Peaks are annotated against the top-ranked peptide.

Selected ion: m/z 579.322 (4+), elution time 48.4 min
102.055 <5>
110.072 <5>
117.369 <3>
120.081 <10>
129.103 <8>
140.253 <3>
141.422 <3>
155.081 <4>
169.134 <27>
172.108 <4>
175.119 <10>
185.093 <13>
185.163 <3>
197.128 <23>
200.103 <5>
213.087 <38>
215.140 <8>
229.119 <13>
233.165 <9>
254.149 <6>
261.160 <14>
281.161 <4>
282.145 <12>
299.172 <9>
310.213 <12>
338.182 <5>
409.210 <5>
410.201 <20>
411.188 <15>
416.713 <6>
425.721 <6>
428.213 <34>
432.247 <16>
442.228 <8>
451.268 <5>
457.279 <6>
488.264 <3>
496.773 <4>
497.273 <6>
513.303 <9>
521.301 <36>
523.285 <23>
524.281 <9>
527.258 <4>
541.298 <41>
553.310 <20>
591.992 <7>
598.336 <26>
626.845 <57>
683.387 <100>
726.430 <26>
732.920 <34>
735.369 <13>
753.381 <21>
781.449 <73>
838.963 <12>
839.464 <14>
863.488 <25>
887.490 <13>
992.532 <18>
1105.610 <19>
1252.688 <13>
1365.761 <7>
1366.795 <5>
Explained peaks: 102.055 (imm E); 110.072 (imm H); 120.081 (imm F); 169.134 (int. PV-CO); 172.108 (a2); 175.119 (y1); 185.093 (int. PD-CO); 197.128 (int. PV); 200.103 (b2); 213.087 (int. PD); 229.119 (int. VE); 233.165 (int. IF-CO); 261.160 (int. IF); 281.161 (b3-H2O); 282.145 (b3-NH3); 299.172 (b3); 310.213 (int. PVI); 338.182 (y2); 409.210 (int. PDPV); 410.201 (b4-H2O); 411.188 (b4-NH3); 428.213 (b4); 432.247 (y6²⁺); 451.268 (y3); 457.279 (int. PVIF); 496.773 (y7²⁺); 513.303 (a5); 521.301 (y12³⁺); 523.285 (b5-H2O); 527.258 (int. FLEH); 541.298 (b5); 553.310 (y8²⁺); 591.992 (y14³⁺); 598.336 (y4); 626.845 (y9²⁺); 683.387 (y10²⁺); 726.430 (y5); 732.920 (y11²⁺); 735.369 (b7-H2O); 753.381 (b7); 781.449 (y12²⁺); 838.963 (y13²⁺); 839.464 (y13²⁺ iso1); 863.488 (y6); 887.490 (y14²⁺); 992.532 (y7); 1105.610 (y8); 1252.688 (y9); 1365.761 (y10)
Possible peptides:
* QAVEIPDPVIFLEHKFLYR - 99%
Mods: none; Calculated monoisotopic mass: 2313.2521 Da; From protein: Transketolase central region (Amuc_0886, B2UQI4); Location: 156-174; Order not shown by the fragments: Q1-A2

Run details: Sample species: Akkermansia muciniphila ATCC BAA-835. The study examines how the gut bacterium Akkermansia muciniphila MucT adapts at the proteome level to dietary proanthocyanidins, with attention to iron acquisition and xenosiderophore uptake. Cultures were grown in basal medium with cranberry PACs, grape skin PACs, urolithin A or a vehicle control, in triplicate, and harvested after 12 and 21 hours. Sample details: strain: MucT (ATCC BAA-835); material: cells; medium: basal medium; treatment: vehicle control; time: 12 h. Enzyme used for proteolysis: trypsin. Recorded with HCD fragmentation (instrument: Orbitrap Exploris 480).